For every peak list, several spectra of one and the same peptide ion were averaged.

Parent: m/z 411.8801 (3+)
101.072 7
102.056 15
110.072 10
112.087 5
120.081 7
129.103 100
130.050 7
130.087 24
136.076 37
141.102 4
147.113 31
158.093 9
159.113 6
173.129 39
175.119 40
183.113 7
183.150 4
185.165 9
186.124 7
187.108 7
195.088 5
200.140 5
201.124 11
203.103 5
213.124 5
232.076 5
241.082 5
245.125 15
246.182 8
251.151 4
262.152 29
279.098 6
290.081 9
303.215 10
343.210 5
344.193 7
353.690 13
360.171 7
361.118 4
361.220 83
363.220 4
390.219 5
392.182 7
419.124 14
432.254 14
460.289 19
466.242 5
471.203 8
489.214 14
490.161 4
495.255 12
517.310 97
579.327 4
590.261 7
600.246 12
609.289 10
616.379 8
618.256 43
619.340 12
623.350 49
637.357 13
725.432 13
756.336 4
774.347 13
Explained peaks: 175.12 [y1] | 262.15 [y2] | 361.22 [y3] | 460.29 [y4] | 517.31 [y5] | 616.38 [y6] | 200.14 [b2] | 360.17 [b3] | 489.21 [b4] | 618.26 [b5] | 774.35 [b7] | 158.09 [y1-NH3] | 245.13 [y2-NH3] | 343.21 [y3-H2O] | 344.19 [y3-NH3] | 183.11 [b2-NH3] | 471.20 [b4-H2O] | 600.25 [b5-H2O] | 756.34 [b7-H2O] | 590.26 [a5] | 159.11 [int. VS-CO] | 187.11 [int. VS] | 232.08 [int. AC[Carbamidomethyl]] | 290.08 [int. C[Carbamidomethyl]E] | 361.12 [int. AC[Carbamidomethyl]E] | 419.12 [int. C[Carbamidomethyl]EE] | 490.16 [int. AC[Carbamidomethyl]EE] | 102.06 [imm. E] | 112.09 [imm. R-NH3]
Candidates:
- KAC[Carbamidomethyl]EEVGVVSR - 0.99
Modifications: carbamidomethylation on C3 | Explained intensity: 50% | Residues the ladder does not order: K1-A2

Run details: In terms of species, the sample is from Escherichia coli. Fragmented by HCD.